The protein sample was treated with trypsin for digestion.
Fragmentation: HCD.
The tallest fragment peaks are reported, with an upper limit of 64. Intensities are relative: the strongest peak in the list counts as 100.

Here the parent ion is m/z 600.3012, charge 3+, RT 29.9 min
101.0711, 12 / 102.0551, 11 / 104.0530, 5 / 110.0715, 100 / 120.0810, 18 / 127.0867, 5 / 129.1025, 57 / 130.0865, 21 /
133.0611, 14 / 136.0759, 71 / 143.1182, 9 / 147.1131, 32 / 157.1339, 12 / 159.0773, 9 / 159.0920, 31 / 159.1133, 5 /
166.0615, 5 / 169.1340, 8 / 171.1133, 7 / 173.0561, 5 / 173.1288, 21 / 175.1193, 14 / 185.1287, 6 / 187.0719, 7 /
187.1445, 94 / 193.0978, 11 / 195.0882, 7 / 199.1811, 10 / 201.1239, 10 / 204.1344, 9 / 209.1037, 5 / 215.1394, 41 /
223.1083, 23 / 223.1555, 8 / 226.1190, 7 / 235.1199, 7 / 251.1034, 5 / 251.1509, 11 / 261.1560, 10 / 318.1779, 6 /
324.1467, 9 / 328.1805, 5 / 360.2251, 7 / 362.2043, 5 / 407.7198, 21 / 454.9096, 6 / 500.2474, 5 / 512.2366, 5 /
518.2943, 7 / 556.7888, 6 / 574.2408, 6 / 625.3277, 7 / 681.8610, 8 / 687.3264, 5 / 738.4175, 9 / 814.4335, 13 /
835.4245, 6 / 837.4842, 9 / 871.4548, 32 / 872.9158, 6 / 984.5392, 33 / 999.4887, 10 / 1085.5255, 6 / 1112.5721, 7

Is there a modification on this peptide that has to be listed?
No.

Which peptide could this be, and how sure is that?
SYWHLLGEGTHTVNGK
Confidence: 99%
Other contenders: -

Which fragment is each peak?
102.0551: Imm-E, 110.0715: Imm-H, 129.1025: y1-H2O, 130.0865: y1-NH3, 136.0759: Imm-Y, 147.1131: y1, 159.0920: Imm-W, 204.1344: y2, 223.1083: a2, 251.1034: b2, 318.1779: y3, 328.1805: y6^2+, 454.9096: y13^3+, 500.2474: y10^2+, 518.2943: y5, 556.7888: y11^2+, 574.2408: b4, 681.8610: y13^2+, 687.3264: b5, 999.4887: y10, 1112.5721: y11